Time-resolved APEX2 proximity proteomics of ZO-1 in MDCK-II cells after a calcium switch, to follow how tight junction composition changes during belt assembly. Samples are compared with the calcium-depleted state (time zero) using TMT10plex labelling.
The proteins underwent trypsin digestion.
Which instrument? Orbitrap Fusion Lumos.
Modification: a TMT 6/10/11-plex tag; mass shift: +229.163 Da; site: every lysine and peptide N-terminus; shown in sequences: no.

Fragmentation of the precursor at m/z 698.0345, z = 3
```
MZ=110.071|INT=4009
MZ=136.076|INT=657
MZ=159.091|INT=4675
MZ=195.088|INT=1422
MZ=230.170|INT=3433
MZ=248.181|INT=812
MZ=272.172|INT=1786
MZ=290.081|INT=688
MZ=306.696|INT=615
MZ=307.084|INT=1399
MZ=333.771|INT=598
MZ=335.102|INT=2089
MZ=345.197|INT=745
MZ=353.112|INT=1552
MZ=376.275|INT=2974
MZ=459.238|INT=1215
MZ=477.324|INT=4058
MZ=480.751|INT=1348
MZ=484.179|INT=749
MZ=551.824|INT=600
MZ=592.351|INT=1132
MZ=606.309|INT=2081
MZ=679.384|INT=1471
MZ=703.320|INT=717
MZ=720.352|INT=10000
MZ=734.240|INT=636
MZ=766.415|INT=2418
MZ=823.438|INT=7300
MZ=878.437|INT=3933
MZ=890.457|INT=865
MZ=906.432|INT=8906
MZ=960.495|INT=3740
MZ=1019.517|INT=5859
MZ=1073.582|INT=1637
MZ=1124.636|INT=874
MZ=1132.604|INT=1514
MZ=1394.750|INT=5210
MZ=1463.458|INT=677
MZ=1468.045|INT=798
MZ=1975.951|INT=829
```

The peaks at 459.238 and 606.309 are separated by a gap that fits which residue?
Peak-to-peak difference 147.071; matches phenylalanine (F), residue mass 147.068.

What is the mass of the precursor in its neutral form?
Subtract 1.00728 from the m/z and multiply the result by 3: 2091.082 Da.

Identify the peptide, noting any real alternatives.
DNFNWIIHGSSDTK - very strong

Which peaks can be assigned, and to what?
376.275 = y(1) | 477.324 = y(2) | 592.351 = y(3) | 679.384 = y(4) | 766.415 = y(5) | 823.438 = y(6) | 960.495 = y(7) | 480.751 = y(7)²⁺ | 1073.582 = y(8) | 345.197 = b(1) | 459.238 = b(2) | 606.309 = b(3) | 720.352 = b(4) | 906.432 = b(5) | 1019.517 = b(6) | 1132.604 = b(7) | 703.320 = b(4)-NH3 | 878.437 = a(5) | 195.088 = int(HG) | 110.071 = immonium H | 159.091 = immonium W | 230.170 = whole tag

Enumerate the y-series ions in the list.
y1, y2, y3, y4, y5, y6, y7 and y8.

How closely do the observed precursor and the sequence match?
The computed m/z is 698.0336; the error is therefore +1.2 ppm.